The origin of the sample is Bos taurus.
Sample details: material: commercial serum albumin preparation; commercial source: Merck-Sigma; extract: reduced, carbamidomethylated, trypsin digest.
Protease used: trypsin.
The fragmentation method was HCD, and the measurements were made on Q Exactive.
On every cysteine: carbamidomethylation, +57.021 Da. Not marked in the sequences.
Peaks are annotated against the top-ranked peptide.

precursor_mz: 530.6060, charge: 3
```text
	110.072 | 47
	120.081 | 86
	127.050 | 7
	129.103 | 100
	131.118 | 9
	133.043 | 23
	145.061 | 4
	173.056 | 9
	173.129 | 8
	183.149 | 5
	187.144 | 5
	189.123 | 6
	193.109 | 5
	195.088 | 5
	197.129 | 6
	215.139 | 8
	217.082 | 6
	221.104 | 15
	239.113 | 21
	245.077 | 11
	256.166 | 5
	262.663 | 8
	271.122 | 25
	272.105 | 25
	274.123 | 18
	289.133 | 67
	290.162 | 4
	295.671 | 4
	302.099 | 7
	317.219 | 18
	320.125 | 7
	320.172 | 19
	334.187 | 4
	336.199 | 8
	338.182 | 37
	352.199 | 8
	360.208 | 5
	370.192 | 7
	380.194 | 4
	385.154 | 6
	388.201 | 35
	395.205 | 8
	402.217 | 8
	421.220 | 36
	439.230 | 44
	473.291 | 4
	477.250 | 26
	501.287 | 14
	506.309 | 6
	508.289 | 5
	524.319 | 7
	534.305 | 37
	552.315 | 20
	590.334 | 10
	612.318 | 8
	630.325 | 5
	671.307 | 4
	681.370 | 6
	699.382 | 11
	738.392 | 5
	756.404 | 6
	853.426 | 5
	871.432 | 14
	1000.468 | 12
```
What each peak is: y2 (189.123), y3 (317.219), y4 (477.250), y5 (590.334), y5++ (295.671), b3 (338.182), b4 (439.230), b5 (552.315), b6 (699.382), b7 (756.404), b8 (871.432), b9 (1000.468), b3-H2O (320.172), b4-H2O (421.220), b5-H2O (534.305), b6-H2O (681.370), b7-H2O (738.392), b8-H2O (853.426), a2 (173.129), a5 (524.319), int(GD-CO) (145.061), int(GD) (173.056), int(TL-CO) (187.144), int(TL-H2O) (197.129), int(TL) (215.139), int(DE-CO) (217.082), int(HT-H2O) (221.104), int(HT) (239.113), int(DE) (245.077), int(LC) (274.123), int(CK) (289.133), int(GDE) (302.099), int(FGD) (320.125), int(LHT-H2O) (334.187), int(LHT) (352.199), int(CKV) (388.201), int(LCK) (402.217), int(LCKV) (501.287), imm. H (110.072), imm. F (120.081), imm. C(cam) (133.043)
Best candidate: SLHTLFGDELCKVA, secure, 99%
Modifications: only the fixed ones | Chemical formula: C70H112N18O22S | Mass error: +2.7 ppm | Share of listed intensity explained: 73% | Bonds covered: 10 of 13 | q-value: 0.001 | From protein: Albumin (ALB, P02769) | Protein positions: 89-102 | Organism: Bos taurus | Cleavage: one end was not made by the enzyme | Order not fixed by the main ion series: S1-H3, V13-A14